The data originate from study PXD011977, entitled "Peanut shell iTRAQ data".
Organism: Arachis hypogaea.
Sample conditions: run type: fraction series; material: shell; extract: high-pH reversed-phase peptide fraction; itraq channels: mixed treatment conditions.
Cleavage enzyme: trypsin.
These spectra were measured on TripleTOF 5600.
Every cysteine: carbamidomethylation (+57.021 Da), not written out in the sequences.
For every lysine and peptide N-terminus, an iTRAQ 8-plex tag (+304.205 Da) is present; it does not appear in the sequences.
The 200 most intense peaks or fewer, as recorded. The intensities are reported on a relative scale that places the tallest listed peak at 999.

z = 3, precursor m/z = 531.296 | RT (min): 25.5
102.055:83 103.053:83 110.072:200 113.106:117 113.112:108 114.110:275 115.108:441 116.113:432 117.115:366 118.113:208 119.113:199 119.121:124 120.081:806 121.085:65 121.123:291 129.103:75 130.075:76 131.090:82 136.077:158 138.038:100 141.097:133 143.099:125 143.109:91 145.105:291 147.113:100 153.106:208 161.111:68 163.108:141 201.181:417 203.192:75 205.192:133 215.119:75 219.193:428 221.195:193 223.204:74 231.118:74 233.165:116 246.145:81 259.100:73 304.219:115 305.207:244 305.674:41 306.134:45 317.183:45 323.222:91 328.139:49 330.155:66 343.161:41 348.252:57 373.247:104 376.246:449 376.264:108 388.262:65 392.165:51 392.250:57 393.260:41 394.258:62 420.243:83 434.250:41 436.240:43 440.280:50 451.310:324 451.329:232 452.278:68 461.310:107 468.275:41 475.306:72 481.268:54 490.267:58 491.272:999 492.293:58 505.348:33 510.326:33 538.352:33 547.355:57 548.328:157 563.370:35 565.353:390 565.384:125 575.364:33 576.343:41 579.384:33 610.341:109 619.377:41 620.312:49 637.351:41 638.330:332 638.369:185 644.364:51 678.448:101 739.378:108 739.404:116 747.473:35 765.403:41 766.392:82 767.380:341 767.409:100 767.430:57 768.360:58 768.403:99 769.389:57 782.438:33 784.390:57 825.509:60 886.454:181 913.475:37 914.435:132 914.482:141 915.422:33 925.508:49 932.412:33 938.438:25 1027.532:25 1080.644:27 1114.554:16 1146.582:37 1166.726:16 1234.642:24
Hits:
* AN[+0.9840]FEFINK (0.99)
Elemental formula: C60[13C]14H114N16[15N]2O20 | Calculated mass: 1590.8867 Da | Explained intensity: 45% | Cleavages seen: 7 of 7 | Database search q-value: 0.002 | Measured neutral mass: 1590.866 Da | Order taken from the database: none
Identified fragments:
102.06 → E immonium
113.11 → tag reporter
113.11 → tag reporter
114.11 → tag reporter
115.11 → tag reporter
116.11 → tag reporter
117.12 → tag reporter
118.11 → tag reporter
119.11 → tag reporter
119.12 → tag reporter
121.12 → tag reporter
305.21 → intact tag
348.25 → a1
376.25 → b1
451.31 → y1
491.27 → b2
548.33 → y2-NH3
565.35 → y2
610.34 → a3
620.31 → b3-H2O
638.33 → b3
678.45 → y3
739.38 → a4
767.38 → b4
825.51 → y4
886.45 → a5
914.44 → b5
1027.53 → b6